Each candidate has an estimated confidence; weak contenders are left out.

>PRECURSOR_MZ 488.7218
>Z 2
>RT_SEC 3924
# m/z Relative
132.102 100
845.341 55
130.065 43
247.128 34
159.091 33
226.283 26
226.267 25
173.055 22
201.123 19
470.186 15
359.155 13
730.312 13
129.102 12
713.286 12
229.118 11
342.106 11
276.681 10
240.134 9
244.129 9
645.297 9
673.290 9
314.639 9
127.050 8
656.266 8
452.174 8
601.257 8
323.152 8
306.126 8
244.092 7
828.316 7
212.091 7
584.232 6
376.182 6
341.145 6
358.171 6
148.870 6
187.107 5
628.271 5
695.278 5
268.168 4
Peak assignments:
132.102,y1 +L
247.128,y2 +D
244.129,b2 +KD
359.155,b3 +D
673.290,b5 +QW
730.312,b6 +G
845.341,b7 +D
229.118,y2-H2O
601.257,y5-NH3
341.145,b3-H2O
470.186,b4-NH3
656.266,b5-NH3
713.286,b6-NH3
828.316,b7-NH3
645.297,a5
173.055,internal GD
244.092,internal DQ
159.091,imm(W)
Leading candidate: KDDQWGDL
Reliability: 99%
Elemental formula: C42H61N11O16 | Calculated monoisotopic mass: 975.4298 Da | From protein: Uncharacterized protein (CHLRE_03g179800v5, A8IDH9) | Location: 169-176 | Protein's organism: Chlamydomonas reinhardtii

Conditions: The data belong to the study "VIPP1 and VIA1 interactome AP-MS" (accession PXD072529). Species in the dataset: Synechocystis sp. PCC 6803 and Chlamydomonas reinhardtii. Sample conditions: extract: co-immunoprecipitation eluate, in-gel trypsin digest. Peptides were produced with trypsin as the protease. MS/MS fragmentation: HCD.